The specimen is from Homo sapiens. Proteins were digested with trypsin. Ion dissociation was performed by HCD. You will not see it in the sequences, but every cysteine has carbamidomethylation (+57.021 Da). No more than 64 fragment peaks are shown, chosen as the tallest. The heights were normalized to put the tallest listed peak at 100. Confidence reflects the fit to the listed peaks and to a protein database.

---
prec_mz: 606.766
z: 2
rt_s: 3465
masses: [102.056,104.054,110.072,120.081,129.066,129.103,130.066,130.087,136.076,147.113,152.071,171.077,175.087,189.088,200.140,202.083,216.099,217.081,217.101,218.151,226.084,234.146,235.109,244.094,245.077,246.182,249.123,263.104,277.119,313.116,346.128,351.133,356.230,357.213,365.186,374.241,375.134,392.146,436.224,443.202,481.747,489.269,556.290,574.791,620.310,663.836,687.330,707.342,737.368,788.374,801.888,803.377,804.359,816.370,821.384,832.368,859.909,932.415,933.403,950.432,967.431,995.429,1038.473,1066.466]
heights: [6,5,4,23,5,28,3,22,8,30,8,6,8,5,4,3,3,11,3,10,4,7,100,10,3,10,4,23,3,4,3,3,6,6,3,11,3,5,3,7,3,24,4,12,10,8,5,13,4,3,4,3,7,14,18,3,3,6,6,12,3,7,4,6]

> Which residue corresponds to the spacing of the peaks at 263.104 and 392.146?
Taking the difference yields 129.042, in agreement with glutamate (E), residue mass 129.043.

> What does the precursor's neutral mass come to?
First m/z − 1.00728, then × 2: 1211.517 Da.

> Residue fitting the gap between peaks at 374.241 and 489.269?
That is a gap of 115.028, so it matches asparagine (N) with deamidation (residue mass 115.027).

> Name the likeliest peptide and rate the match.
DFENSMN[Deamidated]QVK
Est. probability: 99%

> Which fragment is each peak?
147.113 y1 | 246.182 y2 | 374.241 y3 | 489.269 y4 | 620.310 y5 | 707.342 y6 | 821.384 y7 | 950.432 y8 | 263.104 b2 | 392.146 b3 | 129.103 y1-18 | 130.087 y1-17 | 356.230 y3-18 | 357.213 y3-17 | 803.377 y7-18 | 804.359 y7-17 | 932.415 y8-18 | 933.403 y8-17 | 235.109 a2 | 202.083 internal NS | 216.099 internal EN-28 | 226.084 internal EN-18 | 244.094 internal EN | 249.123 internal FE-28 | 277.119 internal FE | 375.134 internal MN[Deamidated]Q | 102.056 immonium E | 104.054 immonium M | 120.081 immonium F

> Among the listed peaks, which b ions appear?
b2 and b3.

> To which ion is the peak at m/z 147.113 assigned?
mz=147.113; ion=y1; description=the last residue (K), charge 1+